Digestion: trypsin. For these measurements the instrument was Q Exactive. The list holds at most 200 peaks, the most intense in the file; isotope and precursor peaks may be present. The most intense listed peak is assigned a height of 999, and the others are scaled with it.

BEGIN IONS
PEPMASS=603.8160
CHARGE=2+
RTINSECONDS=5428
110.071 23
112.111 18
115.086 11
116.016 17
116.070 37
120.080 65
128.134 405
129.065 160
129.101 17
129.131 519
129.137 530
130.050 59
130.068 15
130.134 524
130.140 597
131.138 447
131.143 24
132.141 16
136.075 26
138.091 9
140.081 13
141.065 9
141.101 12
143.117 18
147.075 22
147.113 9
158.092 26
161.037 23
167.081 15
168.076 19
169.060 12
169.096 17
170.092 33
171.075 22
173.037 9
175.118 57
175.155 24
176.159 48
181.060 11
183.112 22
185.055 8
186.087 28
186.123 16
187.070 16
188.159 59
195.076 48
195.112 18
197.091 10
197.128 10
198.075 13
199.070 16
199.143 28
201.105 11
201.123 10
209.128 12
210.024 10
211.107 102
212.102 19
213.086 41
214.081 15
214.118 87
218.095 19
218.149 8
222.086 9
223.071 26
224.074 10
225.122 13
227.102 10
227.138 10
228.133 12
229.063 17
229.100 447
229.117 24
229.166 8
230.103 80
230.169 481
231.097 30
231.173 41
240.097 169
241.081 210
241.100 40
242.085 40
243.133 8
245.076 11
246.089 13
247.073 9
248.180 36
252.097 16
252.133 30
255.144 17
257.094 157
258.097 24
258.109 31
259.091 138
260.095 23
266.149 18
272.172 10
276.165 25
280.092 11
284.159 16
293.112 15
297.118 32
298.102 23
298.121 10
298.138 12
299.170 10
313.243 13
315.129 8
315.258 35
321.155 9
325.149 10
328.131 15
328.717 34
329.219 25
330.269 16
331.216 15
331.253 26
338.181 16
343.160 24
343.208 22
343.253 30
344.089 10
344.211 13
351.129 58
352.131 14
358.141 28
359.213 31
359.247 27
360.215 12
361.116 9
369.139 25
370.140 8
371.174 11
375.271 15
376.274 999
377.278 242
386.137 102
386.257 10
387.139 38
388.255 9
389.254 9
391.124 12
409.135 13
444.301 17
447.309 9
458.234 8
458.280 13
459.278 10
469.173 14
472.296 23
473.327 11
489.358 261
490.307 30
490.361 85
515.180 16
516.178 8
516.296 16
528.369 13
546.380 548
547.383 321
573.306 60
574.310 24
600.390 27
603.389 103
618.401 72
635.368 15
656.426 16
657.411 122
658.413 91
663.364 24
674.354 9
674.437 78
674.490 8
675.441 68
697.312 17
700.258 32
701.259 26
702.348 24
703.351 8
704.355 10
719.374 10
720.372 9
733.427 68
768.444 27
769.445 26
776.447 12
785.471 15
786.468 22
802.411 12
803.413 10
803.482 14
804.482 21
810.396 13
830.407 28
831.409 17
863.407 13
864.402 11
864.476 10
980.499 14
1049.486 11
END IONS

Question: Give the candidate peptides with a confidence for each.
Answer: {"(ac)-SVNMDELK(tmt)": "almost certain"}

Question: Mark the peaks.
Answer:
ion	m/z
y1+	376.274
tag reporter	130.140
tag reporter	129.137
tag reporter	130.134
tag reporter	129.131
tag ion	230.169
tag reporter	131.138
tag reporter	128.134
y2+	489.358
y1+ M+1	377.278
b2-H2O+	211.107
y2+ M+1	490.361
y3+	618.401
y4+	733.427
tag ion M+1	231.173
b6-H2O+	700.258
y1-NH3+	359.247
y3-H2O+	600.390
b6-H2O+ M+1	701.259
b2+	229.117
b3+	343.160
tag reporter	131.143
tag reporter M+1	132.141
b3-H2O+	325.149
a2+	201.123
int NMD	361.116

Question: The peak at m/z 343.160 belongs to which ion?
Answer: m/z 343.160 corresponds to b3+, i.e. the first 3 residues (SVN), charge 1+.

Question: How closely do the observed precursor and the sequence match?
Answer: From the calculated m/z, 603.8155, an error of +0.8 ppm follows.

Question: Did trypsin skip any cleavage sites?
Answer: None were missed.

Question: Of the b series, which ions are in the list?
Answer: b2 and b3.